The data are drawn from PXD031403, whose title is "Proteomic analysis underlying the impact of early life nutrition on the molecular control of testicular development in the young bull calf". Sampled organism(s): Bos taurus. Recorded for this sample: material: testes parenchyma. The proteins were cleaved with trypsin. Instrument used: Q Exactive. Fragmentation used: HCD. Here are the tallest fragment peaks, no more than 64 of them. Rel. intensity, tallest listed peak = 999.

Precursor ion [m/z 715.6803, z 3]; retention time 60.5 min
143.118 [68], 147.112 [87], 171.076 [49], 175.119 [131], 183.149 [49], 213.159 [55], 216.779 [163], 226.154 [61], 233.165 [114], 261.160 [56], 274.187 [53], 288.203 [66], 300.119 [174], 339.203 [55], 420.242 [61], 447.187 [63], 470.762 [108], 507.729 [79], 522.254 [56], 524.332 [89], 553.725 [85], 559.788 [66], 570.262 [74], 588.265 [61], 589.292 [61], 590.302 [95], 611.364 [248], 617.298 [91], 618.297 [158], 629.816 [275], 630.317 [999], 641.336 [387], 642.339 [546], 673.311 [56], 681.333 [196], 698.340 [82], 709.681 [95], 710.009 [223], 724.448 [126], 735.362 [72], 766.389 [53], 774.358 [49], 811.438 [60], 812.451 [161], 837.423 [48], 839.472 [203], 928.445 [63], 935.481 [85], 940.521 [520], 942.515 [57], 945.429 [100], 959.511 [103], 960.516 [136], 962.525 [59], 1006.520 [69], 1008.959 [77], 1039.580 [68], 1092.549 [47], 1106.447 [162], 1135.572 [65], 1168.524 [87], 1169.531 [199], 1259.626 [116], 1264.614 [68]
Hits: {"KPTDGASSSN[+0.9840]C[+57.0215]VTDISHLVR": "favoured, 70%"}
Neutral mass: 2144.019 Da
Fragment annotation: 175.119 y1 | 226.154 b2 | 274.187 y2 | 420.242 y7(2+) | 470.762 y8(2+) | 524.332 y4 | 553.725 b11(2+) | 611.364 y5 | 709.681 precursor-H2O(3+) | 710.009 precursor-NH3(3+) | 724.448 y6 | 839.472 y7 | 940.521 y8 | 1008.959 y19(2+) | 1039.580 y9 | 1106.447 b11